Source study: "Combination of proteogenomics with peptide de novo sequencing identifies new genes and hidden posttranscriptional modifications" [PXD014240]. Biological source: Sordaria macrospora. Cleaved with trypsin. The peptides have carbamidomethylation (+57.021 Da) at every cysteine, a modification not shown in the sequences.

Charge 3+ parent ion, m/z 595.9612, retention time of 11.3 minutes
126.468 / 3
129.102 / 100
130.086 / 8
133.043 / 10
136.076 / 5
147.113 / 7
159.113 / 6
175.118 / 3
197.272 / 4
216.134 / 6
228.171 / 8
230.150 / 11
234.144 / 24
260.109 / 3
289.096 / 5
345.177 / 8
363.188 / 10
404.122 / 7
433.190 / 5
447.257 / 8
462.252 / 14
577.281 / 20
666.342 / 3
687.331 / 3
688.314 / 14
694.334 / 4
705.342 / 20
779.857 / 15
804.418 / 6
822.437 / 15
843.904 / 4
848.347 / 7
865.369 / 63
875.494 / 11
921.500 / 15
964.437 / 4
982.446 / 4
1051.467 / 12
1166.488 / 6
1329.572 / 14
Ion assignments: 147.11 = y1+ | 234.14 = y2+ | 363.19 = y3+ | 462.25 = y4+ | 577.28 = y5+ | 705.34 = y6+ | 865.37 = y7+ | 433.19 = y7++ | 964.44 = y8+ | 1051.47 = y9+ | 1166.49 = y10+ | 1329.57 = y11+ | 779.86 = y13++ | 843.90 = y14++ | 228.17 = b2+ | 822.44 = b7+ | 921.50 = b8+ | 129.10 = y1-H2O+ | 130.09 = y1-NH3+ | 216.13 = y2-H2O+ | 345.18 = y3-H2O+ | 687.33 = y6-H2O+ | 688.31 = y6-NH3+ | 848.35 = y7-NH3+ | 804.42 = b7-H2O+ | 230.15 = internal-KT | 289.10 = internal-CQ | 404.12 = internal-CQD | 133.04 = imm(C(cam)) | 136.08 = imm(Y)
Top candidate: VKTKYDSVCQDVESK
P(correct): 0.99
Close rivals: none close
Modifications: only the fixed ones | Formula: C75H124N20O28S | Matched intensity: 90% | Cleavages seen: 13 of 14 | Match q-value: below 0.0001 | Protein: Protein BZZ1 (SMACR_03228, A0A8S8ZU97) | Protein positions: 156-170 | Taxon: Sordaria macrospora | Order not shown by the fragments: T3-K4